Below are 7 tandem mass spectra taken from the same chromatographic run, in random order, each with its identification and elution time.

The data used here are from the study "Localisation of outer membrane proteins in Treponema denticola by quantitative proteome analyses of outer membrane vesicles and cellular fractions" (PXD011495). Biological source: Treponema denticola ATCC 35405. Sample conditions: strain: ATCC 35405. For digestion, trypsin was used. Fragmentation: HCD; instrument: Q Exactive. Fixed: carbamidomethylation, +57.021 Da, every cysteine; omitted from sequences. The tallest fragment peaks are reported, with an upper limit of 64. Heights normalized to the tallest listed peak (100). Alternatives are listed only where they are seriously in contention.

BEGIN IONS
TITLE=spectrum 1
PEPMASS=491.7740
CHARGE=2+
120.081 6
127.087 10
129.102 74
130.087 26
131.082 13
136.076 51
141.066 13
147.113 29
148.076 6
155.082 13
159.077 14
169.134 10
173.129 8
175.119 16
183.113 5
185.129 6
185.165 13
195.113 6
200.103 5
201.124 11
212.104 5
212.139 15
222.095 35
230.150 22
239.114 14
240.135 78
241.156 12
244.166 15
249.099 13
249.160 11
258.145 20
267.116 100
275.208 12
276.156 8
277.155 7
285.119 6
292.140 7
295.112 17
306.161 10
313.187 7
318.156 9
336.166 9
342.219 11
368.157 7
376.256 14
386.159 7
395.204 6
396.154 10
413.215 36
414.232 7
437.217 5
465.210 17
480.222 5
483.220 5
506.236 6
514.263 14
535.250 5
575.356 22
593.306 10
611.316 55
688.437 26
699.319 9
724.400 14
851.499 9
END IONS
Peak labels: y1 at 147.113 | y2 at 275.208 | y3 at 376.256 | y5 at 575.356 | y6 at 688.437 | y7 at 851.499 | b2 at 295.112 | y1-H2O at 129.102 | y1-NH3 at 130.087 | a2 at 267.116 | internal-LAQ at 313.187 | internal-LAQT at 414.232 | Imm-Y at 136.076
Sequence: MYLAQTKK
Probability correct: 95%
Probably mixed in: GTVLPTHEK/2 at m/z 491.27, with b2 at 159.077 | b3 at 258.145 | y2 at 276.156 | y3 at 413.215 | y4 at 514.263 | y5 at 611.316 | y6 at 724.400
RT (min): 25.6

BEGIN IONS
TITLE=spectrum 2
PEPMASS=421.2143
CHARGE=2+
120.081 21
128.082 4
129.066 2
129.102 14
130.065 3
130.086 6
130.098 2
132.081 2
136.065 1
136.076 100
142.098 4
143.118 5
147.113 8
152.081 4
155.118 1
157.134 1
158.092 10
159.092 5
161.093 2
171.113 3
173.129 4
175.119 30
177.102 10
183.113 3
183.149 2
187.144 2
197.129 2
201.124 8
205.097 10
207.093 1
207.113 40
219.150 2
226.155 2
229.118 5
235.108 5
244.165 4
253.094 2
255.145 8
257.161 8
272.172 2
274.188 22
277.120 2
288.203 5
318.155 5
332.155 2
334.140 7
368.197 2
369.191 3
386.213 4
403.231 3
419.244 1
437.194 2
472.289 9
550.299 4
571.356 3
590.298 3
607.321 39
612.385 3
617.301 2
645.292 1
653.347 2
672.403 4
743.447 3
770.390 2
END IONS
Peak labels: y1 at 175.119 | y2 at 274.188 | y3 at 403.231 | y4 at 550.299 | y5 at 607.321 | y6 at 770.390 | b2 at 235.108 | y1-NH3 at 158.092 | y2-NH3 at 257.161 | y5-NH3 at 590.298 | a2 at 207.113 | internal-GF-CO at 177.102 | internal-EV-CO at 201.124 | internal-GF at 205.097 | internal-EV at 229.118 | internal-FE at 277.120 | internal-GFE at 334.140 | Imm-F at 120.081 | Imm-Y at 136.076
Sequence: AYGFEVR
Probability correct: 99%
Probably mixed in: VATVSLPR/2 at m/z 421.76, with b2 at 171.113 | y2 at 272.172 | y4 at 472.289 | y5 at 571.356 | y6 at 672.403 | y7 at 743.447
RT (min): 45.4

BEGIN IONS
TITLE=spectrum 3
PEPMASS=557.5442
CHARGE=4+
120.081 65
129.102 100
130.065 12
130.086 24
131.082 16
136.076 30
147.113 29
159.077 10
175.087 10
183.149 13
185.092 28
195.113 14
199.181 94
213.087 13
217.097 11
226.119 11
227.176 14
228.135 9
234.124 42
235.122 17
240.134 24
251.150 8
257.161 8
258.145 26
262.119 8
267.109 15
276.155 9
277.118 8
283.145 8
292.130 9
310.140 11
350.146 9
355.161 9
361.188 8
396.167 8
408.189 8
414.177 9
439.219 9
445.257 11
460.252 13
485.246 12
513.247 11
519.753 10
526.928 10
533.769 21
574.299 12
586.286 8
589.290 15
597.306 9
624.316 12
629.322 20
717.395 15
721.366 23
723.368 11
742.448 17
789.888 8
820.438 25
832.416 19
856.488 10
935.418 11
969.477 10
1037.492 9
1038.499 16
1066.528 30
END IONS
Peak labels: y1 at 147.113 | y4 at 460.252 | y5 at 589.290 | y6 at 717.395 | y7 at 832.416 | y8 at 969.477 | y8++ at 485.246 | y9 at 1066.528 | y9++ at 533.769 | y13++ at 789.888 | y13+++ at 526.928 | y16+++ at 629.322 | b2 at 227.176 | y1-H2O at 129.102 | y1-NH3 at 130.086 | y2-H2O at 257.161 | y2-NH3 at 258.145 | y10-H2O++ at 574.299 | a2 at 199.181 | internal-DP-CO at 185.092 | internal-PP at 195.113 | internal-DP at 213.087 | internal-PH at 235.122 | internal-LH at 251.150 | internal-HE at 267.109 | internal-EF at 277.118 | internal-DPP at 310.140 | internal-PHD at 350.146 | internal-HEF-H2O at 396.167 | internal-HEF at 414.177 | internal-PPLH at 445.257 | internal-HEFV at 513.247 | internal-PLHEF at 624.316 | internal-PPLHEF at 721.366 | Imm-F at 120.081
Sequence: LIDPPLHEFVPHDKEGQQK
Probability correct: 99%
RT (min): 53.4

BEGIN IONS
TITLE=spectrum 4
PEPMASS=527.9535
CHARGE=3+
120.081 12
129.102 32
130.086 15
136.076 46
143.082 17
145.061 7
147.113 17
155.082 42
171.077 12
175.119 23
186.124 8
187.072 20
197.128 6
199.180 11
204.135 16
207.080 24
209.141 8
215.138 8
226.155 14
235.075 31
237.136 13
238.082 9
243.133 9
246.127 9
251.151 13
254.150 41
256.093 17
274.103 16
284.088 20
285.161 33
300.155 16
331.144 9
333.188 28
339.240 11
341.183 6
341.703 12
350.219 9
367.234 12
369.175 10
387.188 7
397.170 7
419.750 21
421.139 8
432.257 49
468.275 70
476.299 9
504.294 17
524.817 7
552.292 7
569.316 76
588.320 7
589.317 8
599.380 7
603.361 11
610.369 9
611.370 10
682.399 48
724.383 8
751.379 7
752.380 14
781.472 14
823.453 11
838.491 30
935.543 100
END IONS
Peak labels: y1 at 175.119 | y3 at 333.188 | y4 at 432.257 | y5 at 569.316 | y5++ at 285.161 | y6 at 682.399 | y6++ at 341.703 | y7 at 781.472 | y8 at 838.491 | y8++ at 419.750 | y9 at 935.543 | y9++ at 468.275 | y10++ at 524.817 | b2 at 235.075 | b4 at 421.139 | y5-NH3 at 552.292 | b2-CH4SO at 171.077 | a2 at 207.080 | internal-SG at 145.061 | internal-PG at 155.082 | internal-GE at 187.072 | internal-HV-CO at 209.141 | internal-EL-CO at 215.138 | internal-HV at 237.136 | internal-EL at 243.133 | internal-LH at 251.151 | internal-PGV at 254.150 | internal-SGE-H2O at 256.093 | internal-SGE at 274.103 | internal-GEL at 300.155 | internal-VLH at 350.219 | internal-LPGV at 367.234 | internal-SGEL at 387.188 | internal-PGVLH at 504.294 | internal-PGVLHV at 603.361
Sequence: M[+15.9949]SGELLPGVLHVSAR
Probability correct: 99%
RT (min): 64.1

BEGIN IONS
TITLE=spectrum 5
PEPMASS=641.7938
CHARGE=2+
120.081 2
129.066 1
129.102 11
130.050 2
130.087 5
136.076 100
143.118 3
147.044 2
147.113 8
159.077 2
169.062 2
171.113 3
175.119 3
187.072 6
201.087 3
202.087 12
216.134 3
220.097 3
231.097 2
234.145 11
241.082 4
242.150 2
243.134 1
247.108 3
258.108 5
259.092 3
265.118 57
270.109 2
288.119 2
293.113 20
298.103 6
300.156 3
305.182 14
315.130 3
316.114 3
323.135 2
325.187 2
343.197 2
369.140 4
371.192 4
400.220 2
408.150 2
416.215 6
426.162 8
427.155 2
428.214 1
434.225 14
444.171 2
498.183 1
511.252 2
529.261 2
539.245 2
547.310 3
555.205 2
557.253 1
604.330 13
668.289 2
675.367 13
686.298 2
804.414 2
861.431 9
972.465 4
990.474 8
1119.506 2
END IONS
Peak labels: y1 at 147.113 | y2 at 234.145 | y3 at 305.182 | y4 at 434.225 | y5 at 547.310 | y6 at 604.330 | y7 at 675.367 | y8 at 804.414 | y9 at 861.431 | y10 at 990.474 | b2 at 293.113 | y1-H2O at 129.102 | y1-NH3 at 130.087 | y2-H2O at 216.134 | y4-H2O at 416.215 | y10-H2O at 972.465 | a2 at 265.118 | internal-AG at 129.066 | internal-GI-CO at 143.118 | internal-AS at 159.077 | internal-EG-H2O at 169.062 | internal-GI at 171.113 | internal-EG at 187.072 | internal-EA at 201.087 | internal-EE-CO at 231.097 | internal-EE-H2O at 241.082 | internal-AGI at 242.150 | internal-IE at 243.134 | internal-GEA at 258.108 | internal-EE at 259.092 | internal-EAS-H2O at 270.109 | internal-EAS at 288.119 | internal-EEG-H2O at 298.103 | internal-GIE at 300.156 | internal-GEAG at 315.130 | internal-EEG at 316.114 | internal-EAGI at 371.192 | Imm-Y at 136.076
Sequence: YEEGEAGIEASK
Probability correct: 99%
RT (min): 30.2

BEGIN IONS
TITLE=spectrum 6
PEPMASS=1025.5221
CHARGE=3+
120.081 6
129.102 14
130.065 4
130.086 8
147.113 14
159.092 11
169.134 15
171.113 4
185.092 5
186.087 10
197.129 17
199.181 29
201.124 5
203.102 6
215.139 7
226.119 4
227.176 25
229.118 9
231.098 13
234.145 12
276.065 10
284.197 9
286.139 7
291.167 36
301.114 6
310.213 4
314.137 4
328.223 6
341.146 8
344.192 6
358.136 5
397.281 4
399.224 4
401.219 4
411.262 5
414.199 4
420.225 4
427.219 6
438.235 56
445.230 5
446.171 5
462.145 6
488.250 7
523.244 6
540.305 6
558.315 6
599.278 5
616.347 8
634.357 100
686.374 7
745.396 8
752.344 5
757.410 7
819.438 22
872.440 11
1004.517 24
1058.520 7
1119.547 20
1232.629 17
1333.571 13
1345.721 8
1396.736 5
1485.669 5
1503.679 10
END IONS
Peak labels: y1 at 147.113 | y2 at 234.145 | y3 at 291.167 | y4 at 438.235 | y6 at 634.357 | y8 at 819.438 | y10 at 1004.517 | y11 at 1119.547 | y12 at 1232.629 | y13 at 1345.721 | b2 at 227.176 | b3 at 328.223 | b5 at 558.315 | b6 at 686.374 | b7 at 757.410 | b8 at 872.440 | b9 at 1058.520 | b11 at 1333.571 | b13 at 1503.679 | y1-H2O at 129.102 | y1-NH3 at 130.086 | y4-H2O at 420.225 | y6-H2O at 616.347 | y7-NH3 at 745.396 | y8-H2O++ at 401.219 | b3-H2O at 310.213 | b4-H2O at 411.262 | b5-H2O at 540.305 | b13-H2O at 1485.669 | a2 at 199.181 | internal-PV-CO at 169.134 | internal-LG at 171.113 | internal-TT-H2O at 185.092 | internal-GQ at 186.087 | internal-PV at 197.129 | internal-DL-CO at 201.124 | internal-TT at 203.102 | internal-LT at 215.139 | internal-QP at 226.119 | internal-DL at 229.118 | internal-TE at 231.098 | internal-CD at 276.065 | internal-LGL at 284.197 | internal-DLG at 286.139 | internal-DGQ at 301.114 | internal-DGQG at 358.136 | internal-LGLL at 397.281 | internal-DLGL at 399.224 | internal-LDGQ at 414.199 | internal-LTTE at 445.230 | internal-CDLG at 446.171 | internal-DWC at 462.145 | internal-PVFGS at 488.250 | Imm-F at 120.081 | Imm-W at 159.092
Sequence: LLTTEQADWCDLGLLILDGQGQPVFGSK
Probability correct: 99%
RT (min): 82.1

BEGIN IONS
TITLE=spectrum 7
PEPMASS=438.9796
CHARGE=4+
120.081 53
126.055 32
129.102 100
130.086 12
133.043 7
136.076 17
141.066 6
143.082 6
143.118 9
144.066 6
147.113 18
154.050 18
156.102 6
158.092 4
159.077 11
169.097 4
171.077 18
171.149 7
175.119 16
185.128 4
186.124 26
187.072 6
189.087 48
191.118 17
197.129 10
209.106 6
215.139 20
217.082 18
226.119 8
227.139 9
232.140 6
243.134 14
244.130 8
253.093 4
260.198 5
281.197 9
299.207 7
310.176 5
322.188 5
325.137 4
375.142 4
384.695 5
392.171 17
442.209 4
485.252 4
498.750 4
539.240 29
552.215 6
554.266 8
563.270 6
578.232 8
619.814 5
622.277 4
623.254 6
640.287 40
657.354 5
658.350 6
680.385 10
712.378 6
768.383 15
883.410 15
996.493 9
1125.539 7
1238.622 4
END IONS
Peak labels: y1 at 175.119 | y2 at 232.140 | y3 at 392.171 | y4 at 539.240 | y5 at 640.287 | y6 at 768.383 | y6++ at 384.695 | y7 at 883.410 | y7++ at 442.209 | y8 at 996.493 | y8++ at 498.750 | y9 at 1125.539 | y9++ at 563.270 | y10 at 1238.622 | y10++ at 619.814 | y12++ at 712.378 | b2 at 217.082 | y1-NH3 at 158.092 | y3-NH3 at 375.142 | y5-H2O at 622.277 | y9-H2O++ at 554.266 | a2 at 189.087 | internal-GK at 186.124 | internal-EI-CO at 215.139 | internal-EI at 243.134 | internal-DK at 244.130 | internal-IGK at 299.207 | Imm-F at 120.081 | Imm-C(cam) at 133.043
Sequence: SEIGKLELDKTFCGR
Probability correct: 99%
RT (min): 54.1